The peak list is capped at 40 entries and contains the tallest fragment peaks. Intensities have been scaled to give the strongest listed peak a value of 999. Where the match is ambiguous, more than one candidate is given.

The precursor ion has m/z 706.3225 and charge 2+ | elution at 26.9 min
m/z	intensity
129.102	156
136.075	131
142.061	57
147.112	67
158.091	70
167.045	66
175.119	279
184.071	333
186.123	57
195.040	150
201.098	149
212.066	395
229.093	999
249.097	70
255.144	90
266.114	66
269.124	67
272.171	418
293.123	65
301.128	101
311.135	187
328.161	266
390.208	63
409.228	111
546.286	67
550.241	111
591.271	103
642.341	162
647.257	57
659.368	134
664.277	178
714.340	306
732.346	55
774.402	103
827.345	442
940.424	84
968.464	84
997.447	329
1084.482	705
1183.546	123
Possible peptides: {"NNVSGIYNC[+57.0215]GTGR": "99%"}
Modified residues: carbamidomethylation on C9
Formula: C56H90N20O21S
Error: -0.4 ppm
Share of listed intensity explained: 61%
Bond coverage: 9 of 12
Taxon: Proteus mirabilis
Measured neutral mass: 1410.630 Da
Residues the ladder does not order: G10-G12
Marked peaks:
Imm-Y: 136.075
y(1)-NH3: 158.091
y(1): 175.119
a(2): 201.098
b(2)-NH3: 212.066
b(2): 229.093
b(3)-NH3: 311.135
b(3): 328.161
y(4): 390.208
y(5): 550.241
y(6)-NH3: 647.257
y(6): 664.277
y(7): 827.345
y(8): 940.424
y(9): 997.447
y(10): 1084.482
y(11): 1183.546

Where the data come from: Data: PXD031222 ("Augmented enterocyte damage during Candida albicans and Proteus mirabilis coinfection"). The study's record names Candida albicans and Proteus mirabilis HI4320. Sample details: strain: HI4320; medium: KBM cell culture medium; treatment: none (unconditioned medium); time: 5 h. Digestion protease: trypsin. Mass spectrometer: Q Exactive HF.